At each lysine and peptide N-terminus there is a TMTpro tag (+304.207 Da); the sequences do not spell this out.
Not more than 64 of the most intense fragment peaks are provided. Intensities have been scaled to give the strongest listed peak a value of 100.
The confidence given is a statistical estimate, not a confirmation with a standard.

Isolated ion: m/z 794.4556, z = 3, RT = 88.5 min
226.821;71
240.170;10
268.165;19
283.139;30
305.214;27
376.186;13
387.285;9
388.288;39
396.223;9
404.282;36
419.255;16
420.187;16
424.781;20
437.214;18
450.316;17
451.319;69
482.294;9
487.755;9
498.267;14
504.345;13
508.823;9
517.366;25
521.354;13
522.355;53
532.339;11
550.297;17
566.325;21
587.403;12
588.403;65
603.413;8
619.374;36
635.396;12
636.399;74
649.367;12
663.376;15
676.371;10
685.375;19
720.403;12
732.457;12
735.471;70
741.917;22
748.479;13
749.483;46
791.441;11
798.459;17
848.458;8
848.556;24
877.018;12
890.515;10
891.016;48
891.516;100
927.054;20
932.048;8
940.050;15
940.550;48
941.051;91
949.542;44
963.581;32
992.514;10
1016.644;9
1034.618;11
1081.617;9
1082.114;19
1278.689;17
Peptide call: NMVAAGSGITLLPALAVPPER (confidence 90%)
Modified residues: only the fixed ones
Chemical formula: C100[13C]7H182N26[15N]2O30S
Precursor error: -1.0 ppm
Share of listed intensity explained: 11%
Measured neutral mass: 2380.345 Da
Assigned peaks:
226.821;71 (n/a)
240.170;10 (n/a)
268.165;19 (n/a)
283.139;30 (n/a)
305.214;27 (intact tag)
376.186;13 (n/a)
387.285;9 (n/a)
388.288;39 (n/a)
396.223;9 (n/a)
404.282;36 (n/a)
419.255;16 (b1)
420.187;16 (n/a)
424.781;20 (n/a)
437.214;18 (n/a)
450.316;17 (n/a)
451.319;69 (n/a)
482.294;9 (n/a)
487.755;9 (n/a)
498.267;14 (y4)
504.345;13 (n/a)
508.823;9 (n/a)
517.366;25 (n/a)
521.354;13 (n/a)
522.355;53 (n/a)
532.339;11 (n/a)
550.297;17 (b2)
566.325;21 (n/a)
587.403;12 (n/a)
588.403;65 (n/a)
603.413;8 (n/a)
619.374;36 (n/a)
635.396;12 (n/a)
636.399;74 (n/a)
649.367;12 (b3)
663.376;15 (n/a)
676.371;10 (n/a)
685.375;19 (n/a)
720.403;12 (b4)
732.457;12 (n/a)
735.471;70 (n/a)
741.917;22 (n/a)
748.479;13 (n/a)
749.483;46 (n/a)
791.441;11 (b5)
798.459;17 (n/a)
848.458;8 (b6)
848.556;24 (n/a)
877.018;12 (n/a)
890.515;10 (n/a)
891.016;48 (n/a)
891.516;100 (n/a)
927.054;20 (n/a)
932.048;8 (n/a)
940.050;15 (n/a)
940.550;48 (n/a)
941.051;91 (n/a)
949.542;44 (y9)
963.581;32 (n/a)
992.514;10 (b8)
1016.644;9 (n/a)
1034.618;11 (n/a)
1081.617;9 (n/a)
1082.114;19 (n/a)
1278.689;17 (n/a)

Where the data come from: The protease here was trypsin. Instrument for these spectra: Orbitrap Fusion Lumos.